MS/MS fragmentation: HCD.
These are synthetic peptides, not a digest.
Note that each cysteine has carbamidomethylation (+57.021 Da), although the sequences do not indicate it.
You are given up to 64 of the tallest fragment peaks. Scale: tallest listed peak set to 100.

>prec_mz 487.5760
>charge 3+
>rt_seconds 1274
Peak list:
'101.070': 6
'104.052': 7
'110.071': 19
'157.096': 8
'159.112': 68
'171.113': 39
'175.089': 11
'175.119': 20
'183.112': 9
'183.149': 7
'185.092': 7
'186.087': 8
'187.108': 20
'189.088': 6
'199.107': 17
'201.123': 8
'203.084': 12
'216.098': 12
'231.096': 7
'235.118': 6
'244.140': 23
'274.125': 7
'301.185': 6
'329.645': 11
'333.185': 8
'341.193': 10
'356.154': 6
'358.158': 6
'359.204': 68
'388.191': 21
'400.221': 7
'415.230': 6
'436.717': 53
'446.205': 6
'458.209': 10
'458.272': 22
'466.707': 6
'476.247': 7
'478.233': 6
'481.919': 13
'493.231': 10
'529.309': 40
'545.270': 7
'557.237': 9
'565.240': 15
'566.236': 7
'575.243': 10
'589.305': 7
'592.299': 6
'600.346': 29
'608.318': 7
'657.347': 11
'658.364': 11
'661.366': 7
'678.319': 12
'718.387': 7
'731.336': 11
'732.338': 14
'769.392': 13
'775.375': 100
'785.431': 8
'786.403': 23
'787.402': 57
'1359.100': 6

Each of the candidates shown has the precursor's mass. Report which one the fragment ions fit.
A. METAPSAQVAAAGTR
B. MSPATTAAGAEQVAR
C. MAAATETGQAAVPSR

Best fit: C
Counting the matched b and y ions gives 2 for A, 2 for B and 10 for C.

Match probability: 0.99
Fragment matches: y1 (175.119); y3 (359.204); y4 (458.272); y5 (529.309); y6 (600.346); y8 (785.431); b2 (203.084); b3 (274.125); b5 (446.205); b6 (575.243); y2-H2O (244.140); y3-H2O (341.193); b6-H2O (557.237); a2 (175.089); Q immonium (101.070); M immonium (104.052)